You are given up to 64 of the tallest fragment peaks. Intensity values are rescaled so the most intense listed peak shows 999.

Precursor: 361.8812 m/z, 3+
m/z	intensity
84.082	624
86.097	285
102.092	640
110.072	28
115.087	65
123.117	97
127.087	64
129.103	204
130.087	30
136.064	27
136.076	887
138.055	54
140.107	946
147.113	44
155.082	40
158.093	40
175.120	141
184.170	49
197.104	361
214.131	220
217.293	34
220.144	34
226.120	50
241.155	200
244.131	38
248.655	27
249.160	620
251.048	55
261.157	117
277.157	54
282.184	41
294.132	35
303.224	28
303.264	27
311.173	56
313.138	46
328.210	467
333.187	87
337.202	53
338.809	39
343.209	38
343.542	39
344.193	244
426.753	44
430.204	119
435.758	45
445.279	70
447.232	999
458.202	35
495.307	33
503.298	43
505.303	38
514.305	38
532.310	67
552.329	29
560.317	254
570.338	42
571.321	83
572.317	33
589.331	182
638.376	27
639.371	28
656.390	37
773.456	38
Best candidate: GRPK(+56.03)GSK(+56.03)NK
How sure: 90%
PTMs: propionylation on K4 and propionylation on K7
Monoisotopic mass: 1082.6196 Da
Mass error: +2.0 ppm
Share of listed intensity explained: 24%
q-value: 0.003
Neutral mass: 1082.622 Da
Residues whose order the peaks leave open: G1-R2
Peak identities:
y1: 147.11
y2: 261.16
y3: 445.28
y4: 532.31
y5: 589.33
y6: 773.46
y7 2+: 435.76
b2: 214.13
b4: 495.31
b5: 552.33
y1-H2O: 129.10
y1-NH3: 130.09
y2-NH3: 244.13
y4-H2O: 514.31
y5-H2O: 571.32
y7-H2O 2+: 426.75
b2-NH3: 197.10
immonium K-NH3: 84.08

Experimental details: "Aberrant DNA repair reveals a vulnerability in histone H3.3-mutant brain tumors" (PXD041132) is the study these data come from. Derived from Homo sapiens. The sample: strain: U2OS; material: cells (histone gel bands from total extract). Proteolysis: trypsin. Acquisition details: instrument Q Exactive HF, fragmentation HCD.